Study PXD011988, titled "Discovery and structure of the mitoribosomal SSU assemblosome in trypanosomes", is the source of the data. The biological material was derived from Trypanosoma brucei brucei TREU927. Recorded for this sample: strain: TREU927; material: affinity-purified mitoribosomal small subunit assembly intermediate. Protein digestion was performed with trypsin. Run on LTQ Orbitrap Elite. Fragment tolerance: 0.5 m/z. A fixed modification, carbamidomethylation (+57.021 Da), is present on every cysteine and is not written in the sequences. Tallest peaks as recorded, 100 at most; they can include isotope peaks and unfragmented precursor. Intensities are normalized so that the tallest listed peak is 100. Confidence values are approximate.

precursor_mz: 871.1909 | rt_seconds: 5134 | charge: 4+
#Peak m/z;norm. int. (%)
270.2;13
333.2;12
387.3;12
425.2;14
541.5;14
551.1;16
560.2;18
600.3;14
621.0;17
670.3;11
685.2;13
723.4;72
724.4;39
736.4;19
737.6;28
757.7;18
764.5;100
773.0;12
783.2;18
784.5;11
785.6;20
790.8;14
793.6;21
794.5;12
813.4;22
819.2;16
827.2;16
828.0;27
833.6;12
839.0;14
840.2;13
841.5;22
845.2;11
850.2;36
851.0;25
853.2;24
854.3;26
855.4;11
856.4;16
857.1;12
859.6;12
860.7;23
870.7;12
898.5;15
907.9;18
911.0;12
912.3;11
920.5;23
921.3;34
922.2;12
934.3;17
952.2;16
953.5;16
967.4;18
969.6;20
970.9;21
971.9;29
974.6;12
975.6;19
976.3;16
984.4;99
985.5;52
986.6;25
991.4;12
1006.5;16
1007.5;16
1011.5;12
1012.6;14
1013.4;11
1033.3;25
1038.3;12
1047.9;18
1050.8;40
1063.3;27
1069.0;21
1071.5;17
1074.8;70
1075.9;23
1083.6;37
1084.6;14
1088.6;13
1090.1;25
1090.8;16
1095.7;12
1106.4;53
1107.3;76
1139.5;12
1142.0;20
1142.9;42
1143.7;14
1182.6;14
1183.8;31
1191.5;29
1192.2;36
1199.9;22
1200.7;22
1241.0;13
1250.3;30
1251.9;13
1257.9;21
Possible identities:
1. SSLVNAIVNAMVAPYGHLQGTTSSVNFYNIADK 99%
Mods: none
Molecular formula: C154H241N41O49S
Error: -0.1 ppm
Backbone bonds with an ion: 10 of 32
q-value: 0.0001
Observed mass: 3480.734 Da
Order not shown by the fragments: S1-V4, N5-V8, M11-A13, P14-S24, N26-F27, N29-I30, A31-K33
Matched peaks: y3 +ADK = 333.2; y5 +NI = 560.2; y6 +Y = 723.4; y8 +NF = 984.4; y9 +V = 1083.6; y20^2 = 1106.4; b4 = 387.3; b8 = 784.5; b9 +N = 898.5; b10 +A = 969.6; b3-H2O = 270.2; b12-NH3 or y22-H2O^2 = 1182.6; y6+i = 724.4; y8+i = 985.5; y9+i = 1084.6